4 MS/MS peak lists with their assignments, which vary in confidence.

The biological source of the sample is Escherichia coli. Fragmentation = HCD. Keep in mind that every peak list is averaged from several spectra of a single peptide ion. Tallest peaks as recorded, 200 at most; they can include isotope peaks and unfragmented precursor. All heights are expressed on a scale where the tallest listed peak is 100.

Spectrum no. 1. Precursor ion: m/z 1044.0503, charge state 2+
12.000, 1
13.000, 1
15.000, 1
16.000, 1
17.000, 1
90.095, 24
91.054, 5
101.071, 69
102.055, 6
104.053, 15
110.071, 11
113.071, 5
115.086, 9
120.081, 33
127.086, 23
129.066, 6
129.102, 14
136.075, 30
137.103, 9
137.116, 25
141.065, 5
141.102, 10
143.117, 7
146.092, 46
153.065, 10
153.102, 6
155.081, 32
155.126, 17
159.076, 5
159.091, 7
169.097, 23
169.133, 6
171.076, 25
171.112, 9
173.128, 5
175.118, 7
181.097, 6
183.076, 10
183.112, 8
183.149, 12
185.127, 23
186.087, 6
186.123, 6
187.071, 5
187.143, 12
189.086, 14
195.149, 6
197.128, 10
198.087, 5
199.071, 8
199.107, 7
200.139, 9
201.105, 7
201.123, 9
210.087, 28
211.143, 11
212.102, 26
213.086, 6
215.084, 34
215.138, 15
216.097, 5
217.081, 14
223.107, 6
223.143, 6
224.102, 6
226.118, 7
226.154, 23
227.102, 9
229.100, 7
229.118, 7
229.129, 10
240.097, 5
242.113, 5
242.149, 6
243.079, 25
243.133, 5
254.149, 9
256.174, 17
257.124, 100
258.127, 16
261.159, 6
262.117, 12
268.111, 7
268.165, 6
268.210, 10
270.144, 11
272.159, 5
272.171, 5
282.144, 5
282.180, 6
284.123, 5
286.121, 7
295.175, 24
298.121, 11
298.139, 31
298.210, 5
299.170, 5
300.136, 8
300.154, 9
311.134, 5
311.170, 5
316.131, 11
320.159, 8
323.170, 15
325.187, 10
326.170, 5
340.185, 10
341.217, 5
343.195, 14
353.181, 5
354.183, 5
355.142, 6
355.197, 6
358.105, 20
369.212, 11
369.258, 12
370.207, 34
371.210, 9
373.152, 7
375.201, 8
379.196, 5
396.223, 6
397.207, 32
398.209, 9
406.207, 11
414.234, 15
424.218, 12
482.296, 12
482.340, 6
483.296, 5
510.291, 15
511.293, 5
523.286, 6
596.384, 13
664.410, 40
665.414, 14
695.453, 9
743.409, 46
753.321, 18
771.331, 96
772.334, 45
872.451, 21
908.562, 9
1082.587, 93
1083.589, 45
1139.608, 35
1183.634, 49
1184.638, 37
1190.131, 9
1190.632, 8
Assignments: 155.08 is b2, 136.08 is immonium Y, 137.12 is y1-H2O, 127.09 is a2, 256.17 is y2, 155.13 is y1, 104.05 is immonium M, 596.38 is y5, 369.26 is y3, 908.56 is y9, 695.45 is y6, 286.12 is b3, 373.15 is b4, 268.11 is b3-H2O, 355.14 is b4-H2O, 482.34 is y4
Peptide: GPMSSLYGSDALGGVVNIITK[+8.0142]
Estimated confidence: high
Intensity explained: 11%

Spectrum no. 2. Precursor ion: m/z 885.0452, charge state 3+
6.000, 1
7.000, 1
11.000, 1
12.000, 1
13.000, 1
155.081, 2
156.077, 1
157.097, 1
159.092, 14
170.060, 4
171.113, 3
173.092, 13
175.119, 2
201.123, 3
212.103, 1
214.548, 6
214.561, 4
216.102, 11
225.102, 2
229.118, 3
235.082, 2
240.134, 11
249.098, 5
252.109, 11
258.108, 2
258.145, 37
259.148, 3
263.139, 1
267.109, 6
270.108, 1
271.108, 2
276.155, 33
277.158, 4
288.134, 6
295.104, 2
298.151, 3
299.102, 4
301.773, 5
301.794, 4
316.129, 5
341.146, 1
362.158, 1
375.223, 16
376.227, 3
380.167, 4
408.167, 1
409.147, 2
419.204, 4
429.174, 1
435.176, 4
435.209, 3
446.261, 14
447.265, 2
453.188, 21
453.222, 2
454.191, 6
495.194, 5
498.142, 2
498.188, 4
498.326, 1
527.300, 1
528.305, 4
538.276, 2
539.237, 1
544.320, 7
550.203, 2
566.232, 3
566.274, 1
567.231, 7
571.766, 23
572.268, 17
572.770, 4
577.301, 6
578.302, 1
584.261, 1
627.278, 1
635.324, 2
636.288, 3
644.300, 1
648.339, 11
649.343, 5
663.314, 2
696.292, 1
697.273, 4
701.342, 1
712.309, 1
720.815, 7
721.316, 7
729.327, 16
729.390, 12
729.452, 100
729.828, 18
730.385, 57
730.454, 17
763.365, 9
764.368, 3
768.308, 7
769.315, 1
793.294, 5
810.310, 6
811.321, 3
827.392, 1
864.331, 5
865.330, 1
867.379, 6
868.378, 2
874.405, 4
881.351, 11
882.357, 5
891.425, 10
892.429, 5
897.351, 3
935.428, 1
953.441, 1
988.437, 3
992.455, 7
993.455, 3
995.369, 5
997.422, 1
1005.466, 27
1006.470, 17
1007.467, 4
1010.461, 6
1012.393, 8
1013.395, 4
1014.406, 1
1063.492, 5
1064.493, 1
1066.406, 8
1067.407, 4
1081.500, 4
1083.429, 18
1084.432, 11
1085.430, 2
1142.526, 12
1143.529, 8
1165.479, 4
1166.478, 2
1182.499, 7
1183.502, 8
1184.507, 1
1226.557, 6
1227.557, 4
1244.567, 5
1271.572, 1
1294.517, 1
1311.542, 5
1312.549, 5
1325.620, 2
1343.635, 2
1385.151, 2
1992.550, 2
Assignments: 258.15 is y2-H2O, 276.16 is y2, 1005.47 is y9, 571.77 is y10^2+, 453.19 is internal WEH, 729.83 is y12^2+ M+1, 572.27 is y10^2+ M+1, 1006.47 is y9 M+1, 729.33 is y12^2+, 375.22 is y3, 159.09 is immonium W, 446.26 is y4, 1142.53 is y10, 648.34 is y6, 891.43 is y8, 763.37 is y7, 1143.53 is y10 M+1, 567.23 is internal WEHN, 720.82 is y12-NH3^2+, 721.32 is y12-NH3^2+ M+1, 577.30 is y5, 454.19 is internal WEH M+1, 892.43 is y8 M+1, 495.19 is internal HNQD, 649.34 is y6 M+1, 874.41 is y8-NH3, 435.18 is internal WEH-H2O, 1007.47 is y9 M+2, 277.16 is y2 M+1, 572.77 is y10^2+ M+2, 380.17 is internal HNQ, 376.23 is y3 M+1, 259.15 is y2-H2O M+1, 636.29 is y11^2+, 764.37 is y7 M+1, 988.44 is y9-NH3, 447.27 is y4 M+1, 627.28 is y11-H2O^2+, 429.17 is internal NQDA, 578.30 is y5 M+1, 1271.57 is y11
Peptide: PAPMS[+79.9663]EAEFRWEHNQDAMAVEK
Estimated confidence: very high
Intensity explained: 41%

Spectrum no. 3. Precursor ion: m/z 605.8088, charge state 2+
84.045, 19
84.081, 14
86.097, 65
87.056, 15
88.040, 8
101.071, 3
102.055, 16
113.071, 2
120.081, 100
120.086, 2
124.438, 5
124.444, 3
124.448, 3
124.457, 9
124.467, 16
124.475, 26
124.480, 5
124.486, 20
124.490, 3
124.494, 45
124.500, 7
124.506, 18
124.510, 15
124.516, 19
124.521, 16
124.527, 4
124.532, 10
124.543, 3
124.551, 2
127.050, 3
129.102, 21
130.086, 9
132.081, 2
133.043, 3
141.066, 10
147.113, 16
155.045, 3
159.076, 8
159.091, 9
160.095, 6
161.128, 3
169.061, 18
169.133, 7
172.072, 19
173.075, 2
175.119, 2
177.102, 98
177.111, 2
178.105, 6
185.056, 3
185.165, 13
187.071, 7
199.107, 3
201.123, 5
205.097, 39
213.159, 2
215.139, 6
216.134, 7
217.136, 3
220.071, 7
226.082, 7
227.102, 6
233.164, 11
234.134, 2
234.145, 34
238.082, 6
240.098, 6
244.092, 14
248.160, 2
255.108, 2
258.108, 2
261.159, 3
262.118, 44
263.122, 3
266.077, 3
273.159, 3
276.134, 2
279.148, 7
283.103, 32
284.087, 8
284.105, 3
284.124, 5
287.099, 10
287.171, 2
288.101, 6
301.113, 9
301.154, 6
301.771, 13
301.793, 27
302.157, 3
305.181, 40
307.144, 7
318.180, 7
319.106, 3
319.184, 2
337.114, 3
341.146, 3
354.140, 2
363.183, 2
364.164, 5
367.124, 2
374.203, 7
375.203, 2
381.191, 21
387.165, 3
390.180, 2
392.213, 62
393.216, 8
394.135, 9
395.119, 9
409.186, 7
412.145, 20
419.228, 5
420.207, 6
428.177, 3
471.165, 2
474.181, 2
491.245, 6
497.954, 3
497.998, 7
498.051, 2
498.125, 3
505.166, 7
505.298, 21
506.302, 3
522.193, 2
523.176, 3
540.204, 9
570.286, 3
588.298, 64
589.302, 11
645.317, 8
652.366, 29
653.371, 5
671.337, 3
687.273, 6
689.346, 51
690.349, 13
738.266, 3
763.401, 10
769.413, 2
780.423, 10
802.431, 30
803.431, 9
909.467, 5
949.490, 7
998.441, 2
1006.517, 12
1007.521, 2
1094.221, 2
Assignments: 120.08 is immonium F, 177.10 is a2, 86.10 is immonium L/I, 588.30 is y6, 689.35 is y7, 262.12 is b3, 205.10 is b2, 234.15 is y2, 802.43 is y8, 381.19 is a4, 129.10 is y1-H2O, 147.11 is y1, 84.08 is immonium K-NH3, 690.35 is y7 M+1, 1006.52 is y10, 589.30 is y6 M+1, 803.43 is y8 M+1, 130.09 is y1-NH3, 409.19 is b4, 216.13 is y2-H2O, 949.49 is y9, 318.18 is internal GFI, 178.11 is a2 M+1, 420.21 is y4, 491.25 is y5, 419.23 is internal GFIT, 263.12 is b3 M+1, 273.16 is y3-H2O, 570.29 is y6-H2O, 671.34 is y7-H2O, 1007.52 is y10 M+1, 258.11 is internal AD[+14.0157]G, 319.18 is internal GFI M+1
Peptide: GFGFITPAD[+14.0157]GSK
Estimated confidence: very high
Intensity explained: 43%

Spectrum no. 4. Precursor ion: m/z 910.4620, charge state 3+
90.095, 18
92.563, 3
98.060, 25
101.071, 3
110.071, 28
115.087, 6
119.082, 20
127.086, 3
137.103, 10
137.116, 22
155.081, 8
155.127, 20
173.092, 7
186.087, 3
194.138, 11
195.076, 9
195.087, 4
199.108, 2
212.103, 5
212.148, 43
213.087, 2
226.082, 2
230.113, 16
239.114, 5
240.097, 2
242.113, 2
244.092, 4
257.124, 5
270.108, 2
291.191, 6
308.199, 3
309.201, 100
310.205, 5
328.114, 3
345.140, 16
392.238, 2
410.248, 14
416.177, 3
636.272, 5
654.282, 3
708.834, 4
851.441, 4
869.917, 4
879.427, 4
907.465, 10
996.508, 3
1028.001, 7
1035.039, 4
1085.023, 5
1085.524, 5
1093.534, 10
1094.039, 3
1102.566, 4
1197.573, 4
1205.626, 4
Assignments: 110.07 is immonium H, 230.11 is b2, 345.14 is b3, 636.27 is b6-H2O, 212.10 is b2-H2O, 416.18 is b4, 328.11 is b3-NH3, 654.28 is b6, 101.07 is immonium Q, 213.09 is b2-NH3
Peptide: TQDATHGNSLSHR[+14.0157]VPGSIGQNQ[+14.0157]TPGK[+14.0157]
Estimated confidence: low